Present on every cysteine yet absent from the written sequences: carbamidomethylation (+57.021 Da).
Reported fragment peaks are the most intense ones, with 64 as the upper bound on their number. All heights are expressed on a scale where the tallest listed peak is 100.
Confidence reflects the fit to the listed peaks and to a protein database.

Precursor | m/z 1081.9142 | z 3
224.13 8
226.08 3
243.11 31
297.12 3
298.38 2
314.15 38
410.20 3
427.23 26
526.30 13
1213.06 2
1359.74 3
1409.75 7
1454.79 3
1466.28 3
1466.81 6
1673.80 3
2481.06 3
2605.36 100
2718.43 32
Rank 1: NQALVIPDILANGGGVTVSYFEWLQNLRR (0.60)
Precursor neutral mass: 3242.721 Da
Labelled peaks: 2605.36 (y23), 2718.43 (y24), 1359.74 (y24++), 243.11 (b2), 314.15 (b3), 427.23 (b4), 526.30 (b5), 226.08 (b2-NH3), 297.12 (b3-NH3), 410.20 (b4-NH3)

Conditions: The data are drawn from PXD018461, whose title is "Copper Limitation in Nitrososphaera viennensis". This sample is of Nitrososphaera viennensis EN76 origin. The sample: strain: EN76; material: cells; treatment: copper limitation (TETA chelator); time: 13 days; extract: TRIzol protein extract. The digestion used trypsin. MS instrument: Q Exactive Plus. Fragment peaks have been charge-reduced to 1+ wherever their charge could be determined.